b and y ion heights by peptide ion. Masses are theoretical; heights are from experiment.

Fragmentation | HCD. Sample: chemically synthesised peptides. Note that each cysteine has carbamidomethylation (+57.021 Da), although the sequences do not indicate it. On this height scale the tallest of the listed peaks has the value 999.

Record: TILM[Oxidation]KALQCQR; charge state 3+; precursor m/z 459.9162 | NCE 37
[175.1190, 300] y1
[215.1390, 240] b2
[303.1775, 100] y2
[328.2231, 10] b3
[452.2451, 260] y7(2+)
[463.2082, 290] y3
[525.7628, 90] y8(2+)
[582.3048, 60] y9(2+)
[591.2668, 430] y4
[674.3906, 10] b6
[704.3508, 659] y5
[775.3879, 999] y6
[903.4829, 549] y7

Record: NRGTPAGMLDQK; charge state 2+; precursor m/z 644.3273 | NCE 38
[147.1128, 260] y1
[271.1513, 100] b2
[275.1714, 250] y2
[299.1588, 10] b6(2+)
[327.6695, 70] b7(2+)
[328.1728, 40] b3
[390.1983, 160] y3
[393.1898, 60] b8(2+)
[429.2205, 160] b4
[430.2207, 30] y8(2+)
[449.7318, 10] b9(2+)
[503.2824, 60] y4
[597.3104, 130] b6
[634.3229, 20] y5
[654.3318, 519] b7
[691.3444, 40] y6
[762.3815, 20] y7
[785.3723, 539] b8
[859.4342, 80] y8
[898.4564, 150] b9
[1013.4833, 999] b10
[1017.5034, 20] y10
[1141.5419, 80] b11

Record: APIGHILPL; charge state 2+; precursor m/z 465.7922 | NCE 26
[132.1019, 20] y1
[169.0972, 30] b2
[229.1547, 999] y2
[342.2387, 30] y3
[351.7185, 30] b7(2+)
[400.2449, 60] b8(2+)
[430.2737, 40] y8(2+)
[476.2616, 40] b5
[589.3456, 160] b6
[702.4297, 639] b7
[762.4872, 30] y7

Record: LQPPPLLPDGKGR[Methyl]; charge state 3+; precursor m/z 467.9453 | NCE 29
[189.1346, 20] y1
[216.1399, 120] y4(2+)
[242.1499, 250] b2
[246.1561, 20] y2
[322.1797, 100] y6(2+)
[378.7218, 50] y7(2+)
[431.2725, 100] y4
[435.2638, 10] y8(2+)
[483.7902, 310] y9(2+)
[532.3166, 999] y10(2+)
[546.2994, 30] y5
[580.8430, 859] y11(2+)
[643.3522, 360] y6
[646.3923, 10] b6
[756.4363, 60] y7
[869.5203, 30] y8
[966.5731, 260] y9
[1063.6259, 40] y10